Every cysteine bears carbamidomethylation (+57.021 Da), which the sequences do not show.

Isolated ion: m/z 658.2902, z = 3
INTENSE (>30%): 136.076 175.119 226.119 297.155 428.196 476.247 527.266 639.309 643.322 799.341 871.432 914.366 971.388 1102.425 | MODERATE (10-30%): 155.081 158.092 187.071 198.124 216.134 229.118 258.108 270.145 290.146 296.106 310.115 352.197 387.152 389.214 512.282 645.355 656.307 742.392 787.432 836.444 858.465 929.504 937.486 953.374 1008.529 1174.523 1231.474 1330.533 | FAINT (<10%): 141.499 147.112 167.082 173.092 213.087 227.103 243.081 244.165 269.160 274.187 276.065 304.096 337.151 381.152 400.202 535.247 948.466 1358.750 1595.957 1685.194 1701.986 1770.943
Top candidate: SKPGAAMVEMGDCYSVDR
Assignment confidence: firm, 99%
Lower-ranked matches: nothing close
PTMs: only the fixed ones
Molecular formula: C80H129N23O29S3
Calculated mass: 1971.8489 Da
Precursor mass error: -0.0 ppm
Backbone bonds with an ion: 13 of 17
Matched peaks: 136.076 is imm Y | 155.081 is internal PG | 158.092 is y1-NH3 | 175.119 is y1 | 198.124 is b2-H2O | 216.134 is b2 | 226.119 is internal PGA | 229.118 is internal VE | 276.065 is internal DC | 290.146 is y2 | 297.155 is internal PGAA | 304.096 is internal MGD | 352.197 is b4-H2O | 389.214 is y3 | 428.196 is internal PGAAM | 476.247 is y4 | 512.282 is b6 | 527.266 is internal PGAAMV | 639.309 is y5 | 643.322 is b7 | 742.392 is b8 | 799.341 is y6 | 871.432 is b9 | 914.366 is y7 | 953.374 is y8-H2O | 971.388 is y8 | 1102.425 is y9 | 1174.523 is b12 | 1231.474 is y10 | 1330.533 is y11

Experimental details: Sample from Dicentrarchus labrax. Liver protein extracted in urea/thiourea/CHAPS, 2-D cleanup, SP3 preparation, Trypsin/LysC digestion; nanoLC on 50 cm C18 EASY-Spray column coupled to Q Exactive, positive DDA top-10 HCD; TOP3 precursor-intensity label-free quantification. Recorded for this sample: material: liver; time: 85 days of feeding. The peptides come from proteins digested with trypsin. MS used: Q Exactive.